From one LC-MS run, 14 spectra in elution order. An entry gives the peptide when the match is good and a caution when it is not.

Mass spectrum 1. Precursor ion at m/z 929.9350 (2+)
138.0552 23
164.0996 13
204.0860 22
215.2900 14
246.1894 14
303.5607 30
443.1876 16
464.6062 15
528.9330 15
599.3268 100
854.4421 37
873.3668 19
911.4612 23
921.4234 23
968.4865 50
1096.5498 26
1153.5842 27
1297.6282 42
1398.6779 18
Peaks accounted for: b6-18 (443.1876), y6 (599.3268), y9 (854.4421), b12-18 (873.3668), y10 (911.4612), precursor-17^2+ (921.4234), y11 (968.4865), y13 (1096.5498), y14 (1153.5842), y16 (1297.6282), y17 (1398.6779)
Leading candidate: GSGTGTTGSGGAGGPGTPGAAQR
Assignment confidence: 0.90
Theoretical neutral mass: 1857.8565 Da | From protein: Ras-interacting protein 1 (RASIP1, E1BDB1) | Location: 195-217 | Precursor neutral mass: 1857.855 Da

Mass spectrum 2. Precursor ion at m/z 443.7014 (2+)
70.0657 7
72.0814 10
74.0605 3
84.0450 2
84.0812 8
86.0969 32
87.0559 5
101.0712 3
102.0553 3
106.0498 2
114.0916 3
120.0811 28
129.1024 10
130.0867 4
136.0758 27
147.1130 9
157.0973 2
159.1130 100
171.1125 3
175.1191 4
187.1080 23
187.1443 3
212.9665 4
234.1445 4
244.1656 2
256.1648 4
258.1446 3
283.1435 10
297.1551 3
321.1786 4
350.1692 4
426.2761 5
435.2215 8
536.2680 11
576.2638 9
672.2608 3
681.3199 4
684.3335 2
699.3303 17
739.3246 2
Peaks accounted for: E-18 immonium (84.0450), K-17 immonium (84.0812), Q immonium (101.0712), E immonium (102.0553), F immonium (120.0811), y1-18 (129.1024), y1-17 (130.0867), Y immonium (136.0758), y1 (147.1130), y2-18 (258.1446), a2 (283.1435), y5 (576.2638), y6 (739.3246)
Leading candidate: FYGDQEK
Assignment confidence: 0.98
Theoretical neutral mass: 885.3868 Da | From protein: Calreticulin (CALR, P52193) | Location: 56-62 | Precursor neutral mass: 885.388 Da

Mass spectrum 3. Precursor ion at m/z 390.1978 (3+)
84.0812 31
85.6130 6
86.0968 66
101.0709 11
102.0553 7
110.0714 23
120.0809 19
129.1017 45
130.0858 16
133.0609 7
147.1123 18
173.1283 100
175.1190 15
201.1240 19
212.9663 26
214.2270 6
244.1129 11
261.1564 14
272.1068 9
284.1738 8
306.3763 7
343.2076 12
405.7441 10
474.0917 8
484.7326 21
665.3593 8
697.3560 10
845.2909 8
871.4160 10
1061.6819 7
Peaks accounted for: K-17 immonium (84.0812), L/I immonium (86.0968), E immonium (102.0553), H immonium (110.0714), y1-18 (129.1017), y1-17 (130.0858), y1 (147.1123), a2 (173.1283), b2 (201.1240), internal PC[Propionamide]-28 (244.1129), internal PC[Propionamide] (272.1068), y2 (284.1738), y8^2+ (484.7326), y6 (697.3560), y7 (871.4160)
Leading candidate: TVPC[Propionamide]GNELHK
Assignment confidence: 0.99
Theoretical neutral mass: 1167.5706 Da | From protein: RAB31, member RAS onco family (RAB31, A0AAA9SC02) | Location: 109-118 | Precursor neutral mass: 1167.572 Da

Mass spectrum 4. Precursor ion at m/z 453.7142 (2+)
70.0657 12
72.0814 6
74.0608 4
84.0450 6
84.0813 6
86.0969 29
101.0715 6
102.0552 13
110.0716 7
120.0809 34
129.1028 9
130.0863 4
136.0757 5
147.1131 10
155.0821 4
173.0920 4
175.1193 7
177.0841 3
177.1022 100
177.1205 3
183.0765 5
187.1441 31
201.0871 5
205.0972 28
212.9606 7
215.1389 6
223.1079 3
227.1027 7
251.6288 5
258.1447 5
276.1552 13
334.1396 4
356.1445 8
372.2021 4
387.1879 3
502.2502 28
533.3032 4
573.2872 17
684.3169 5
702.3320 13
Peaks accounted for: P immonium (70.0657), E-18 immonium (84.0450), K-17 immonium (84.0813), E immonium (102.0552), F immonium (120.0809), y1-18 (129.1028), y1-17 (130.0863), y1 (147.1131), internal EA-28 (173.0920), a2 (177.1022), internal EA-18 (183.0765), internal EA (201.0871), b2 (205.0972), internal PE (227.1027), y4^2+ (251.6288), y2-18 (258.1447), y2 (276.1552), b3 (334.1396), internal PEE (356.1445), y3-18 (387.1879), y4 (502.2502), y5 (573.2872), y6-18 (684.3169), y6 (702.3320)
Leading candidate: GFEAPEEK
Assignment confidence: 0.99
Theoretical neutral mass: 905.4131 Da | From protein: Adipocyte enhancer-binding protein 1 (AEBP1, F1N1C7) | Location: 300-307 | Precursor neutral mass: 905.414 Da

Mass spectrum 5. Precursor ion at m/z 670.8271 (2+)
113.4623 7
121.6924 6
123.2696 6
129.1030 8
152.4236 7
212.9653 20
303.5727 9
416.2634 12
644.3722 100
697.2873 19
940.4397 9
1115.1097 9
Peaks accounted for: y1-18 (129.1030), y6 (644.3722), b5 (697.2873)
Leading candidate: EYM[Oxidation]EKIQGAQK
Assignment confidence: 0.60
Precursor neutral mass: 1339.640 Da

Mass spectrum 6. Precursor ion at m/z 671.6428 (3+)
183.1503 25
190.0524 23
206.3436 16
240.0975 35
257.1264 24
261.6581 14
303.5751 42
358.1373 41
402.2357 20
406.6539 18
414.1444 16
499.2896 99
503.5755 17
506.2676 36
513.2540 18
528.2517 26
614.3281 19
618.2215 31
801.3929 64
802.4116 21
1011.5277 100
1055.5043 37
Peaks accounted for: internal QQ (257.1264), b3 (358.1373), y4 (402.2357), y5 (499.2896), y9^2+ (506.2676), internal QPIC[Propionamide] (513.2540), b5 (618.2215), y7 (801.3929), y9 (1011.5277)
Leading candidate: NQDMEQQQPIC[Propionamide]QPPASK
Assignment confidence: 0.90
Theoretical neutral mass: 2011.9092 Da | From protein: Solute carrier family 7 member 8 (SLC7A8, A0AAA9TJG6) | Location: 532-548 | Precursor neutral mass: 2011.907 Da

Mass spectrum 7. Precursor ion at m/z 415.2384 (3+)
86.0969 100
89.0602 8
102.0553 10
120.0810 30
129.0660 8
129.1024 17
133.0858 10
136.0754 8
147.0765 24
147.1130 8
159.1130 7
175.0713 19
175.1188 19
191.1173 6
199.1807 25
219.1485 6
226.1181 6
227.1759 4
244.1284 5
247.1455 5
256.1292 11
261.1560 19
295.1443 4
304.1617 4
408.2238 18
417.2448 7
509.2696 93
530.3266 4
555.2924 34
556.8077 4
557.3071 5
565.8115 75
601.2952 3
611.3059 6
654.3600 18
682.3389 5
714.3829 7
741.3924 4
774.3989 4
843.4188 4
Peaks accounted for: L/I immonium (86.0969), E immonium (102.0553), y1 (175.1188), a2 (199.1807), b2 (227.1759), y2 (304.1617), y3 (417.2448), y8^2+ (509.2696), y4 (530.3266), y9-18^2+ (556.8077), y9-18^2+ iso1 (557.3071), y9^2+ (565.8115), b6 (714.3829), y6 (774.3989)
Leading candidate: IISRDEILER
Assignment confidence: 0.99
Theoretical neutral mass: 1242.6932 Da | From protein: Peroxisomal bifunctional enzyme (EHHADH, A0AAA9SND8) | Location: 613-622 | Precursor neutral mass: 1242.693 Da

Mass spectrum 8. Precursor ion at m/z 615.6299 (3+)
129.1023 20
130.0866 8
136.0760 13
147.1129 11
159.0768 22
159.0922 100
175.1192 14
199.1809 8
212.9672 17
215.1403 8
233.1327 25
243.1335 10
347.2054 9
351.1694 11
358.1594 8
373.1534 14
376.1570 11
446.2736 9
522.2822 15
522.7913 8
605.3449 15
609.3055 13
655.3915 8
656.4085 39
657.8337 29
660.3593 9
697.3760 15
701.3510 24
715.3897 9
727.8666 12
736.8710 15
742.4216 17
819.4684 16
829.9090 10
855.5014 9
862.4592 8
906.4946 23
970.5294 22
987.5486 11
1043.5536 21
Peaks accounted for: Y immonium (136.0760), a2 (159.0768), W immonium (159.0922), y1 (175.1192), y3 (347.2054), b3 (373.1534), y4 (446.2736), y9^2+ (522.2822), y10^2+ (609.3055), y6 (656.4085), y11^2+ (657.8337), y12^2+ (701.3510), y13-18^2+ (727.8666), y13^2+ (736.8710), y7 (819.4684), y14^2+ (829.9090), y8 (906.4946), y9 (1043.5536)
Leading candidate: DAWASPC[Propionamide]HSYPLVATR
Assignment confidence: 0.99
Theoretical neutral mass: 1843.8676 Da | From protein: Beta-2-syntrophin (SNTB2, F6QN89) | Location: 396-411 | Precursor neutral mass: 1843.868 Da
Probably mixed in: M[Oxidation]IDLSGNPVLR [z=2] - y6 (655.3915), y7 (742.4216), y8 (855.5014), y9 (970.5294)

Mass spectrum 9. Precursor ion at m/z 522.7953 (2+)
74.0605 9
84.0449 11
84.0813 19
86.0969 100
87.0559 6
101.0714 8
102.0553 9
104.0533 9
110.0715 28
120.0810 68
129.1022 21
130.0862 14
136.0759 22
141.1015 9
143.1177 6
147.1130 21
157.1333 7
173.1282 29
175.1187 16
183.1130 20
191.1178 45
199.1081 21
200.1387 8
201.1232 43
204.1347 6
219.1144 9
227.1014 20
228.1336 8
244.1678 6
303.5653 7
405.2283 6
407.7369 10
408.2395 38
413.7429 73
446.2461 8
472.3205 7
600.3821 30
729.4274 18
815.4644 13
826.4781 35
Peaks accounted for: E-18 immonium (84.0449), L/I immonium (86.0969), Q immonium (101.0714), E immonium (102.0553), F immonium (120.0810), y1 (175.1187), a2 (191.1178), internal PE-28 (199.1081), b2 (219.1144), internal PE (227.1014), y7-17^2+ (405.2283), y7^2+ (413.7429), y4 (472.3205), y5 (600.3821), y6 (729.4274), y7 (826.4781)
Leading candidate: AFPEQALLR
Assignment confidence: 0.99
Theoretical neutral mass: 1043.5764 Da | From protein: DIS3-like exonuclease 2 (DIS3L2, E1B7R0) | Location: 600-608 | Precursor neutral mass: 1043.576 Da

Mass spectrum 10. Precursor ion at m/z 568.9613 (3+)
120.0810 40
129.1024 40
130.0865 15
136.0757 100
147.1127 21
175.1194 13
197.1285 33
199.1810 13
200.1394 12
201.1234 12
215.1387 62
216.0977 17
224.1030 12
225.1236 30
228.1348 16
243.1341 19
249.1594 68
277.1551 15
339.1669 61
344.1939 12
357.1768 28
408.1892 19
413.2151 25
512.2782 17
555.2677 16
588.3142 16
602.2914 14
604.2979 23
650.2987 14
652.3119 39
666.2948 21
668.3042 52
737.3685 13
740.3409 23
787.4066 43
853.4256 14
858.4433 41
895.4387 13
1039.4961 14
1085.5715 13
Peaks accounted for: F immonium (120.0810), y1-18 (129.1024), y1-17 (130.0865), Y immonium (136.0757), y1 (147.1127), internal GGL (228.1348), a2 (249.1594), b2 (277.1551), y3 (413.2151), y4 (512.2782), b6-18 (602.2914), y7 (787.4066), y8 (858.4433), y11 (1085.5715)
Leading candidate: YLNTGAGGLAGAFVHEK
Assignment confidence: 0.90
Theoretical neutral mass: 1703.8631 Da | From protein: Kynureninase (KYNU, A0A3Q1MGN6) | Location: 309-325 | Precursor neutral mass: 1703.862 Da

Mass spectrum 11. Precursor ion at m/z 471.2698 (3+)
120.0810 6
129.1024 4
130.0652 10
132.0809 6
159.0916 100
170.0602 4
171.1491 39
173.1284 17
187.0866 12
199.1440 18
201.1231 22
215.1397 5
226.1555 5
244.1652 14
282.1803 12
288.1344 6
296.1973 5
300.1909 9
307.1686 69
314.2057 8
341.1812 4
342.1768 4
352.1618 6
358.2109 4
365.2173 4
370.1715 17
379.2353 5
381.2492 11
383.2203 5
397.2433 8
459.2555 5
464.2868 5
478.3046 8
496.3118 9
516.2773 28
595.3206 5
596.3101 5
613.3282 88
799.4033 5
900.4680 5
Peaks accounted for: y1-18 (129.1024), W immonium (159.0916), a2 (171.1491), internal VT-28 (173.1284), b2 (199.1440), internal VT (201.1231), internal LT (215.1397), y2-18 (226.1555), y2 (244.1652), b3-18 (282.1803), internal TW (288.1344), internal TVL-18 (296.1973), b3 (300.1909), y6^2+ (307.1686), internal TVL (314.2057), y3-17 (341.1812), y3 (358.2109), internal PGTN (370.1715), b4-18 (381.2492), y4 (459.2555), y5 (516.2773), y6-18 (595.3206), y6 (613.3282), y7 (799.4033)
Leading candidate: VVTVLTWPGTNPK
Assignment confidence: 0.99
Theoretical neutral mass: 1410.7871 Da | From protein: N-acyl-aliphatic-L-amino acid amidohydrolase (ACY1, F6REA4) | Location: 59-71 | Precursor neutral mass: 1410.788 Da

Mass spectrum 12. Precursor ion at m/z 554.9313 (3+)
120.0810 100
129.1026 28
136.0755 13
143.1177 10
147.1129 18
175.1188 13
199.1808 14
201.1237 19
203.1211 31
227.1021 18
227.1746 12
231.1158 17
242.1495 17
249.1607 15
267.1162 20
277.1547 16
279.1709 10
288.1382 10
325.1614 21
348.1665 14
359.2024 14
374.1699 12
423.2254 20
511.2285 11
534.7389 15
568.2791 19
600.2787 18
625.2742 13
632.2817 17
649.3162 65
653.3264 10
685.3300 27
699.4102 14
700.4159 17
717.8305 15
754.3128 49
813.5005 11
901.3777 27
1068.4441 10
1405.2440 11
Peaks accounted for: F immonium (120.0810), y1-18 (129.1026), Y immonium (136.0755), y1 (147.1129), internal PE (227.1021), y5^2+ (325.1614), b3 (348.1665), internal PEF (374.1699), y3 (423.2254), b4 (511.2285), b5 (625.2742), y5-17 (632.2817), y5 (649.3162), y11-18^2+ (717.8305), b6 (754.3128), b7 (901.3777)
Leading candidate: [Gln->pyro-Glu]-QVHYNEFIPEFEK
Assignment confidence: 0.99
Theoretical neutral mass: 1661.7726 Da | From protein: Tubulin tyrosine ligase like 12 (TTLL12, Q08E58) | Location: 536-548 | Precursor neutral mass: 1661.772 Da

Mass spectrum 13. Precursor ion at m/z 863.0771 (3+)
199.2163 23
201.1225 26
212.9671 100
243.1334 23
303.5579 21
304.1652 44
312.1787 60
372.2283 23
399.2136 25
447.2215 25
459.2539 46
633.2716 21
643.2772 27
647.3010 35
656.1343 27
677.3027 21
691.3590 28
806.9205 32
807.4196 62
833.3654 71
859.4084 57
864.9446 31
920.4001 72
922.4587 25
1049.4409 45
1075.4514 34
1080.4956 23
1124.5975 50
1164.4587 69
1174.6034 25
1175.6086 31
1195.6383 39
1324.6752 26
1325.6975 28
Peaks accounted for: b3 (304.1652), y5 (447.2215), y7 (647.3010), y9 (833.3654), y10 (920.4001), y11 (1049.4409), b11 (1124.5975), y12 (1164.4587), b12 (1195.6383), b13 (1324.6752)
Leading candidate: FGVVLTEHVAAAEVDESGEEAAGGDK
Assignment confidence: 0.90
Theoretical neutral mass: 2586.2086 Da | From protein: 2'-deoxynucleoside 5'-phosphate N-hydrolase 1 (DNPH1, E1BM28) | Location: 43-68 | Precursor neutral mass: 2586.209 Da

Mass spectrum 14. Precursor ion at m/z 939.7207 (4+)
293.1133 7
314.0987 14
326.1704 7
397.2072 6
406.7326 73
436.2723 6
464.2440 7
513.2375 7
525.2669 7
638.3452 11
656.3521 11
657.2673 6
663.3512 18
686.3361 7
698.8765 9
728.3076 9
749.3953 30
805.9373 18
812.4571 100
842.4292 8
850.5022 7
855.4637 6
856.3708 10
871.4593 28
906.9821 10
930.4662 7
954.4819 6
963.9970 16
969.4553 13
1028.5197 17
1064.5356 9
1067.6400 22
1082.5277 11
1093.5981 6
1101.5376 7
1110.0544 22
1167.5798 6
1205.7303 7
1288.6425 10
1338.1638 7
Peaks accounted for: internal YE (293.1133), b3-18 (314.0987), internal PDL (326.1704), internal PDLA (397.2072), y7^2+ (406.7326), y8^2+ (464.2440), y9-17^2+ (513.2375), internal PDLAQ (525.2669), internal PRPMVG (638.3452), b6 (657.2673), y12^2+ (663.3512), y13^2+ (698.8765), b7 (728.3076), y14^2+ (749.3953), y15^2+ (805.9373), y7 (812.4571), b8 (856.3708), y16^2+ (871.4593), y17^2+ (906.9821), y18^2+ (963.9970), b9 (969.4553), y19^2+ (1028.5197), b10-18 (1064.5356), b10 (1082.5277), y20-17^2+ (1101.5376), y20^2+ (1110.0544)
Leading candidate: DSEPDLAQLLVDQIYENAMITAGLIDDPRPMVGR
Assignment confidence: 0.90
Theoretical neutral mass: 3754.8546 Da | From protein: Heat shock protein 75 kDa, mitochondrial (TRAP1, Q2TBI4) | Location: 658-691 | Precursor neutral mass: 3754.854 Da

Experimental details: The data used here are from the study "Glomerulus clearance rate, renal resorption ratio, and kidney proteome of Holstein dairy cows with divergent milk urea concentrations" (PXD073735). The sample comes from Bos taurus. Conditions of this sample: strain: German Holstein; material: kidney cortex and medulla; medium: total mixed ration, 15% crude protein. Proteins were digested with trypsin. Measured on Q Exactive HF.